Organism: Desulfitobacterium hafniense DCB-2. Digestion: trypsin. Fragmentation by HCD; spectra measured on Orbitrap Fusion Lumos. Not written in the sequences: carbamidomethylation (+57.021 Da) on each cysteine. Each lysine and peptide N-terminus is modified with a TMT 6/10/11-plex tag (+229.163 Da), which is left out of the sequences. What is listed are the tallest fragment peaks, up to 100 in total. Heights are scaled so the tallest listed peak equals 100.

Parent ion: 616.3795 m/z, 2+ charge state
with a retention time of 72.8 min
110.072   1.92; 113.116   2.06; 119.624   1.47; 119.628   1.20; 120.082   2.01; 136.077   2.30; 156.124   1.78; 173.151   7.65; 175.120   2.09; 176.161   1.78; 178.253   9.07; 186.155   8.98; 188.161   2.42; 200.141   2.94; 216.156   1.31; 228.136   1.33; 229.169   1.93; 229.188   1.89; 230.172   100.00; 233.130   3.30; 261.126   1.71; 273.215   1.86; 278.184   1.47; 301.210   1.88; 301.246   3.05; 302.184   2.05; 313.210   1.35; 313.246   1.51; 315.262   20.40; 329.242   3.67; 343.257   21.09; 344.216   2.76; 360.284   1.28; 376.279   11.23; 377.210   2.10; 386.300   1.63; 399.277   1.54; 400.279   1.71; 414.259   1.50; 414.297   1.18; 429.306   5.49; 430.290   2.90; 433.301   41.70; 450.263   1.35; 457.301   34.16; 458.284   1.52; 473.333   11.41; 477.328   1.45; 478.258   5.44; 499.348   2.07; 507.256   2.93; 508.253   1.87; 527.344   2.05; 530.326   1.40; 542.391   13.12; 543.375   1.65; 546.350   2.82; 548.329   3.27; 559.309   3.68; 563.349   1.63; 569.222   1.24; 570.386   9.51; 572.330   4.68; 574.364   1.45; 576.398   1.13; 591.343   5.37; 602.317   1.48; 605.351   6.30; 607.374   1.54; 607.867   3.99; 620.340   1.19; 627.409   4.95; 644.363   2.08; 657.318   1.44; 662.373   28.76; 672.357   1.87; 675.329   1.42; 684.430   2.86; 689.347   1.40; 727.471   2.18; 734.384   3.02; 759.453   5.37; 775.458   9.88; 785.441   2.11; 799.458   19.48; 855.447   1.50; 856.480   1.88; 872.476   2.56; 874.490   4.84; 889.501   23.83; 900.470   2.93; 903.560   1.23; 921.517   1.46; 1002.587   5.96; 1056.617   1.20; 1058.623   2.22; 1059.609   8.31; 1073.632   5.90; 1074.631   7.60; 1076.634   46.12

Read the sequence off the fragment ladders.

In neutral form, the 2+ precursor at m/z 616.3795 has a mass of 1230.744 Da.

y-ion series, C-terminus onward, starting at 19.018 (water plus a proton):
y1 376.279: +357.261 = K(+229.16)
y2 433.301: +57.022 = G
y3 548.329: +115.028 = D
y4 605.351: +57.022 = G
y5 662.373: +57.022 = G
y6 775.458: +113.085 = L/I
y7 889.501: +114.043 = N
The last y ion falls 342.25 short of MH+, which corresponds to L/I with the terminal +229.16

Here is the b series, read from the N-terminus and starting from a proton (1.007):
b1 343.257: +342.250 = L/I with the terminal +229.16
b2 457.301: +114.044 = N
b3 570.386: +113.085 = L/I
b4 627.409: +57.023 = G
b5 684.430: +57.021 = G
b6 799.458: +115.028 = D
b7 856.480: +57.022 = G
Step from the final b ion to the whole peptide (MH+ - H2O): 357.26 = K(+229.16)

Assigned peptide INIGGDGK, theoretical mass 1230.734 Da. Note that the steps do not separate L from I.

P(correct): 0.99
What each peak is:
y1 +K 376.279
y2 +G 433.301
y3 +D 548.329
y4 +G 605.351
y5 +G 662.373
y6 +I 775.458
y7 +N 889.501
b1 +I 343.257
b2 +N 457.301
b3 +I 570.386
b4 +G 627.409
b5 +G 684.430
b6 +D 799.458
b7 +G 856.480
y5-H2O 644.363
y7-NH3 872.476
a1 315.262
a2 429.306
a3 542.391
precursor-H2O++ 607.374
precursor-NH3++ 607.867
int NI-CO 200.141
int NI 228.136
intact tag 230.172